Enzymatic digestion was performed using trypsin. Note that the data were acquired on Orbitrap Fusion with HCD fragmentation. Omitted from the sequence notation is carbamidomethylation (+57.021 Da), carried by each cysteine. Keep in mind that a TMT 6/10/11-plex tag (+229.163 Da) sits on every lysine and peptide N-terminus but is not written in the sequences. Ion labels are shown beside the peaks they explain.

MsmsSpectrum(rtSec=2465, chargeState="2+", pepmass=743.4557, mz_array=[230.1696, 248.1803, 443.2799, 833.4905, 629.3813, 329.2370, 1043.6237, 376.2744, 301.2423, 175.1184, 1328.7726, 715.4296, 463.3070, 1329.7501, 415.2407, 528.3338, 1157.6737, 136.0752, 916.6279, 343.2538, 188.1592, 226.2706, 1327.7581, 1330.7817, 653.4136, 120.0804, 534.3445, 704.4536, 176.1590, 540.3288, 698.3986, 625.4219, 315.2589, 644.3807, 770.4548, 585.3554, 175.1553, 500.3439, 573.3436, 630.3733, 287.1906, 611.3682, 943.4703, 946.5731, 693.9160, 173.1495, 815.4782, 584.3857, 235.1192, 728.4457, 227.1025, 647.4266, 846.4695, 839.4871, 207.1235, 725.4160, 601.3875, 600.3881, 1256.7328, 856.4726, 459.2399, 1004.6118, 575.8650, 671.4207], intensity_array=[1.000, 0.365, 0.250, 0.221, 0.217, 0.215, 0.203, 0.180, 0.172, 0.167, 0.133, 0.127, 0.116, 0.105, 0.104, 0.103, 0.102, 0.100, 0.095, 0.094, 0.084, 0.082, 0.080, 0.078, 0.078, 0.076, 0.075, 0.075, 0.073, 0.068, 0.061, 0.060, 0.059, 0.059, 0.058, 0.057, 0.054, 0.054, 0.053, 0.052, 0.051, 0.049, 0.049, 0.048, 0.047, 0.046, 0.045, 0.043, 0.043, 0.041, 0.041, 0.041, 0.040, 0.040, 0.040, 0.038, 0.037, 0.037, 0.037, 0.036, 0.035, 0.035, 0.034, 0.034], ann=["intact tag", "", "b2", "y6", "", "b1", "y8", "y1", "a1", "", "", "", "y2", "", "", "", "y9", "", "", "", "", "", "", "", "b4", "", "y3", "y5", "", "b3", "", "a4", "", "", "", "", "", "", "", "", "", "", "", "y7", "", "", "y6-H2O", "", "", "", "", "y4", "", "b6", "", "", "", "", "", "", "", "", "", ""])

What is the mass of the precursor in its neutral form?
That works out to 1484.897 Da: (m/z − 1.00728) × 2.

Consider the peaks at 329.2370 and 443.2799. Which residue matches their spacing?
The observed gap, 114.0429, agrees with the residue mass of asparagine (N), 114.0429.

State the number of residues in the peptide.
It has 10 residues.

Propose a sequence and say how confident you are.
VNPIQ(deam)GLASK (99%)